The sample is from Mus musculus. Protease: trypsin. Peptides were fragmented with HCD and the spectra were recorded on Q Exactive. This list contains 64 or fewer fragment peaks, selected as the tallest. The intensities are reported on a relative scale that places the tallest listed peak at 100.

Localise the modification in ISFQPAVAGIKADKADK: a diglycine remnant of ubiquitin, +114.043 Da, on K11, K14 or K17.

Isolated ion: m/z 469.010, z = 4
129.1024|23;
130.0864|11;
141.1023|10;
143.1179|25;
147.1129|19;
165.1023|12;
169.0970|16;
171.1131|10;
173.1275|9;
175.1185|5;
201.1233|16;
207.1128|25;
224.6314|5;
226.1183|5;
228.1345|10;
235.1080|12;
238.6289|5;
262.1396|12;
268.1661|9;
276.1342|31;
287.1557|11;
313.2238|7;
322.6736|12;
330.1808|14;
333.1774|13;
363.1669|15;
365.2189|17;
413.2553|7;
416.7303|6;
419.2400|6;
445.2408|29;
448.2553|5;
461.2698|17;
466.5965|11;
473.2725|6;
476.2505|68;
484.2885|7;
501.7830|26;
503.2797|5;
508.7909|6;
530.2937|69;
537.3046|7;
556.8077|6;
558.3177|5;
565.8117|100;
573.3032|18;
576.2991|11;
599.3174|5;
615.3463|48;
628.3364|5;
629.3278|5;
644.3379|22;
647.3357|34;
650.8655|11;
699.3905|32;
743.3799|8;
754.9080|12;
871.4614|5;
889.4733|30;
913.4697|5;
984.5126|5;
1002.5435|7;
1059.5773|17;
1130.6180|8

Modification at K11 explains y4 at 461.2698 and y6 at 647.3357; modification at K14 does not. The observation of y1 at 147.1129, y4 at 461.2698 and y6 at 647.3357 is consistent with K11 and inconsistent with K17. K11 bears the modification, and the peptide is ISFQPAVAGIK[+114.0429]ADKADK.

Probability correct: 0.99
Annotated peaks:
mz,ion
565.8117,y10++
530.2937,y9++
476.2505,b4
615.3463,y11++
647.3357,y6
699.3905,y13++
276.1342,int(FQ)
889.4733,y7
445.2408,y7++
501.7830,y8++
207.1128,int(SF-CO)
143.1179,int(AV-CO)
129.1024,y1-H2O
644.3379,b6
147.1129,y1
573.3032,b5
1059.5773,y9
461.2698,y4
169.0970,int(PA)
201.1233,b2
363.1669,int(SFQ)
330.1808,b3-H2O
333.1774,y3
262.1396,y2
235.1080,int(SF)
754.9080,y14-NH3++
466.5965,y13+++
130.0864,y1-NH3
650.8655,y12++
576.2991,y5
141.1023,int(PA-CO)
171.1131,int(AV)
228.1345,int(VAG)
268.1661,int(PAV)
173.1275,a2
1130.6180,y10
484.2885,int(AGIK[+114.0429])
556.8077,y10-H2O++
629.3278,y6-H2O
226.1183,int(QP)
448.2553,a4
871.4614,b9